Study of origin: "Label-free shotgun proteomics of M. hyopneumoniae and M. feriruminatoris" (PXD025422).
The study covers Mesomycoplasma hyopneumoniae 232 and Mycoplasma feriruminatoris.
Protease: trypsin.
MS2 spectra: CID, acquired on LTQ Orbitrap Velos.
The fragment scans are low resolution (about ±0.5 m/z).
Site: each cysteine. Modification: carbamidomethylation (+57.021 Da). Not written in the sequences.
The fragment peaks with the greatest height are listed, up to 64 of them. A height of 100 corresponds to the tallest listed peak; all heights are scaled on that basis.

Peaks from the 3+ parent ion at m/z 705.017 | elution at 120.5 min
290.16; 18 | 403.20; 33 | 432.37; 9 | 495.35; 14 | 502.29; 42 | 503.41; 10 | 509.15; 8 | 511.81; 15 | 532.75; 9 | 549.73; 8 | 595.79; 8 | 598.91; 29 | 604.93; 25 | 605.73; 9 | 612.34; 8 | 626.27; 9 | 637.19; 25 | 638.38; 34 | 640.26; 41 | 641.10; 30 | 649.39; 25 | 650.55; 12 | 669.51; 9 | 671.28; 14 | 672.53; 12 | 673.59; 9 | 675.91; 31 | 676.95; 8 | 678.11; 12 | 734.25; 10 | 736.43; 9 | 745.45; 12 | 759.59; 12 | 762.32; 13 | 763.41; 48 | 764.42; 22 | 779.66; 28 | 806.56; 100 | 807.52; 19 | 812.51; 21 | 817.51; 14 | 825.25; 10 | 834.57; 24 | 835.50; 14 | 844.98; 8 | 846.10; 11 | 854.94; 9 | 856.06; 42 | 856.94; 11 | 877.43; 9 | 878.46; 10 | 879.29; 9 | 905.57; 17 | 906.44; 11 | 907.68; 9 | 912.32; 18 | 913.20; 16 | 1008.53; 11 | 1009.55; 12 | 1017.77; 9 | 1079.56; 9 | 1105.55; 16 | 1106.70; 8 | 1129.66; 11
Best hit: VFANFDNSIAEAANFVLDR (confidence 99%)
Calculated monoisotopic mass: 2112.0276 Da | Organism: Mesomycoplasma hyopneumoniae | Measured neutral mass: 2112.029 Da
Fragment assignments: 290.16 [y2] | 403.20 [y3] | 432.37 [b4] | 502.29 [y4] | 503.41 [y4 isotope] | 595.79 [b11-H2O++] | 604.93 [b11++] | 640.26 [b12++] | 649.39 [y5] | 650.55 [y5 isotope] | 675.91 [b13++] | 745.45 [y6-H2O] | 763.41 [y6] | 764.42 [y6 isotope] | 806.56 [b15++] | 834.57 [y7] | 835.50 [y7 isotope] | 856.06 [b16++] | 877.43 [b8-H2O] | 905.57 [y8] | 906.44 [y8 isotope] | 1008.53 [b9] | 1079.56 [b10] | 1105.55 [y10] | 1106.70 [y10 isotope]